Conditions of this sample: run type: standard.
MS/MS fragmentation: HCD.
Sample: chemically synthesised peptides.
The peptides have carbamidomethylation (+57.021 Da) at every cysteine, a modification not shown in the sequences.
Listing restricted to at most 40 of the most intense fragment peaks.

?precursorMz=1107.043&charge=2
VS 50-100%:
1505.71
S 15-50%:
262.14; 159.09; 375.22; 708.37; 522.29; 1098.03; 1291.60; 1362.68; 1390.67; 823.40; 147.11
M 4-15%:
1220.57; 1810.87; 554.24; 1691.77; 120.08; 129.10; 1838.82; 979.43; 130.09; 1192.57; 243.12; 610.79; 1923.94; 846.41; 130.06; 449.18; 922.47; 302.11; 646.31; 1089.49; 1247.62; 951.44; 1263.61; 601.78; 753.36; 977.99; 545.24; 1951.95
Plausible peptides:
- EEFSCRGIQLAVDWFLDK | very strong
Modified residues: only the fixed ones
Monoisotopic mass: 2212.0623 Da
Neutral mass: 2212.071 Da
Ions assigned: 120.08 F immonium; 129.10 y1-H2O; 130.09 y1-NH3; 147.11 y1; 159.09 W immonium; 262.14 y2; 302.11 internal DW; 375.22 y3; 449.18 internal DWF; 522.29 y4; 545.24 b9-H2O++; 554.24 b9++; 601.78 b10-H2O++; 610.79 b10++; 646.31 b11++; 708.37 y5; 753.36 b13++; 823.40 y6; 846.41 b14++; 922.47 y7; 951.44 a8; 977.99 y16++; 979.43 b8; 1089.49 b9-H2O; 1098.03 parent-H2O++; 1192.57 a10; 1220.57 b10; 1263.61 a11; 1291.60 b11; 1362.68 a12; 1390.67 b12; 1505.71 b13; 1691.77 b14; 1923.94 a16; 1951.95 b16